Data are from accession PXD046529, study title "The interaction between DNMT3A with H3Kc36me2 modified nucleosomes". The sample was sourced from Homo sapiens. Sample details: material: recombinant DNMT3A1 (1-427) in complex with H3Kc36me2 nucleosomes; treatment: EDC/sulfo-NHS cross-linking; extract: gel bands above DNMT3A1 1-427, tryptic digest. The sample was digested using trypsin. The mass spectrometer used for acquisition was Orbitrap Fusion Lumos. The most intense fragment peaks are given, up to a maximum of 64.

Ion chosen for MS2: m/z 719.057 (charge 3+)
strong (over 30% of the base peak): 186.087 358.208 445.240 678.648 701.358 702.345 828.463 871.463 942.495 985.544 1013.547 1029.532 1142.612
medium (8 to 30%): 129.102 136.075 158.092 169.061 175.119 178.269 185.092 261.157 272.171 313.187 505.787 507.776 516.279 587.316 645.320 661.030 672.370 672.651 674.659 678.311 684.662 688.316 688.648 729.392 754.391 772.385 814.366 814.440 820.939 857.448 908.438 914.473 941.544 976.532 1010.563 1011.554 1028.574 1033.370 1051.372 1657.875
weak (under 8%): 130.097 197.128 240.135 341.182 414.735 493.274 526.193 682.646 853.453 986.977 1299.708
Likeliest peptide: GQPSKP(+15.99)FVGVLSAGINAASPNK
Confidence: 0.45
Runners-up: GQP(+15.99)SKPFVGVLSAGINAASPNK (confidence 0.25)
The fragments leave the site open.
Fragment matches for the first candidate:
mz,ion
871.463,y9
1029.532,y11
701.358,y7
1013.547,b10
186.087,b2
942.495,y10
358.208,y3
1142.612,y12
445.240,y4
985.544,y20(2+)
914.473,b9
169.061,b2-NH3
313.187,int(PSK)
516.279,y5
814.440,y8
129.102,y1-H2O
672.370,int(PSKP(+15.99)FV)
587.316,y6
820.939,y17-NH3(2+)
1657.875,y17
857.448,b8
976.532,y20-H2O(2+)
261.157,y2
185.092,int(PS)
158.092,a2
853.453,y9-H2O
341.182,y3-NH3